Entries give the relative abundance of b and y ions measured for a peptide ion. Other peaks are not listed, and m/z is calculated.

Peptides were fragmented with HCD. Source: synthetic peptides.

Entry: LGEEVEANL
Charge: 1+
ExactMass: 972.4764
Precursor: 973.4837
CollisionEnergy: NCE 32
mz_values: [171.1128, 246.1448, 300.1554, 429.1980, 528.2664, 545.2930, 657.3090, 728.3461]
intensity_values: [24, 21, 82, 100, 37, 8, 19, 14]
label: ["b2", "y2", "b3", "b4", "b5", "y5", "b6", "b7"]

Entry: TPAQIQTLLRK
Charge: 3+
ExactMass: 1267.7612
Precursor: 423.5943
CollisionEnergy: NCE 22
mz_values: [147.1128, 199.1077, 208.6526, 265.1947, 270.1448, 303.2139, 315.7185, 379.7478, 398.2034, 416.2980, 436.2898, 500.3191, 511.2875, 529.3820, 535.8376, 561.8351, 584.3641, 630.4297, 639.3461, 740.3937, 758.4883, 871.5724, 999.6309]
intensity_values: [4, 22, 2, 5, 4, 4, 6, 5, 14, 28, 13, 18, 12, 12, 100, 2, 82, 25, 4, 3, 4, 2, 1]
label: ["y1", "b2", "y3²⁺", "y4²⁺", "b3", "y2", "y5²⁺", "y6²⁺", "b4", "y3", "y7²⁺", "y8²⁺", "b5", "y4", "y9²⁺", "b10²⁺", "y10²⁺", "y5", "b6", "b7", "y6", "y7", "y8"]

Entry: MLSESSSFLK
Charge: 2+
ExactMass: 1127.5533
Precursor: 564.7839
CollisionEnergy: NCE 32
mz_values: [147.1128, 245.1318, 260.1969, 332.1638, 407.2653, 494.2973, 581.3293, 668.3614, 797.4039, 884.4360, 997.5201]
intensity_values: [5, 20, 5, 3, 4, 3, 6, 17, 11, 100, 18]
label: ["y1", "b2", "y2", "b3", "y3", "y4", "y5", "y6", "y7", "y8", "y9"]

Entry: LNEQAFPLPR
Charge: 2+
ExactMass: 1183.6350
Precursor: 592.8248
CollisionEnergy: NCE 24
mz_values: [228.1343, 272.1717, 357.1768, 385.2558, 414.7400, 479.2613, 482.3085, 485.2354, 536.2827, 556.2725, 629.3770, 700.4141, 703.3409, 800.3937, 828.4727, 913.4778, 957.5153, 1071.5582]
intensity_values: [33, 30, 23, 5, 3, 9, 100, 12, 9, 19, 61, 56, 15, 1, 31, 7, 40, 6]
label: ["b2", "y2", "b3", "y3", "y7²⁺", "y8²⁺", "y4", "b4", "y9²⁺", "b5", "y5", "y6", "b6", "b7", "y7", "b8", "y8", "y9"]

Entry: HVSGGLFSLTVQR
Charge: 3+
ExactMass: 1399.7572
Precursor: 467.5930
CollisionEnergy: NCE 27
mz_values: [175.1190, 237.1346, 393.2007, 402.2459, 438.2096, 503.2936, 551.2936, 616.3777, 698.3621, 703.4097, 785.3940]
intensity_values: [24, 16, 15, 21, 27, 100, 95, 31, 33, 73, 28]
label: ["y1", "b2", "b8²⁺", "y3", "b5", "y4", "b6", "y5", "b7", "y6", "b8"]

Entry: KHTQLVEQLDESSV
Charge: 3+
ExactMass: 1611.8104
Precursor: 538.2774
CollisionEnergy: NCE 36
mz_values: [118.0863, 184.1080, 205.1183, 266.1612, 292.1503, 304.6794, 354.2136, 367.2088, 418.7349, 421.1929, 482.7642, 495.2674, 539.3062, 596.8196, 608.3515, 661.3409, 707.4199, 836.4625, 964.5211, 1077.6051, 1192.6321]
intensity_values: [100, 1, 74, 25, 4, 8, 7, 6, 14, 4, 42, 10, 11, 18, 33, 2, 41, 31, 29, 10, 7]
label: ["y1", "b3²⁺", "y2", "b2", "y3", "b5²⁺", "b6²⁺", "b3", "b7²⁺", "y4", "b8²⁺", "b4", "b9²⁺", "b10²⁺", "b5", "b11²⁺", "b6", "b7", "b8", "b9", "b10"]

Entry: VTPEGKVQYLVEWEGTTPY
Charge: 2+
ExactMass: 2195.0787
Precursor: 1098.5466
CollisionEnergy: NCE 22
mz_values: [201.1234, 279.1339, 380.1816, 538.2507, 612.3351, 667.2933, 711.4036, 829.9249, 839.4622, 853.3727, 908.9594, 959.4833, 982.4153, 998.4885, 1002.5255, 1081.4836, 1115.6095, 1194.5677, 1214.6780, 1343.7206, 1357.6311, 1529.7998, 1658.8424, 1917.9592]
intensity_values: [1, 100, 18, 9, 2, 14, 7, 7, 12, 16, 9, 47, 28, 98, 13, 11, 17, 6, 35, 17, 6, 6, 7, 9]
label: ["b2", "y2", "y3", "y5", "b6", "y6", "b7", "b14²⁺", "b8", "y7", "b16²⁺", "b17²⁺", "y8", "y17²⁺", "b9", "y9", "b10", "y10", "b11", "b12", "y11", "b13", "b14", "b17"]

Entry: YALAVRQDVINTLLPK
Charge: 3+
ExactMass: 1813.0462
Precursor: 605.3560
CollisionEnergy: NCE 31
mz_values: [147.1128, 235.1077, 244.1656, 348.1918, 357.2496, 419.2289, 459.2456, 508.7798, 571.3813, 648.8853, 672.8671, 685.4243, 698.4196, 733.9381, 790.4802, 798.5084, 825.9987, 917.4839, 1016.5524, 1129.6365]
intensity_values: [15, 60, 100, 10, 14, 2, 3, 1, 6, 5, 6, 17, 14, 52, 89, 10, 50, 14, 11, 2]
label: ["y1", "b2", "y2", "b3", "y3", "b4", "b8²⁺", "b9²⁺", "y5", "y11²⁺", "b12²⁺", "y6", "y12²⁺", "y13²⁺", "y14²⁺", "y7", "y15²⁺", "b8", "b9", "b10"]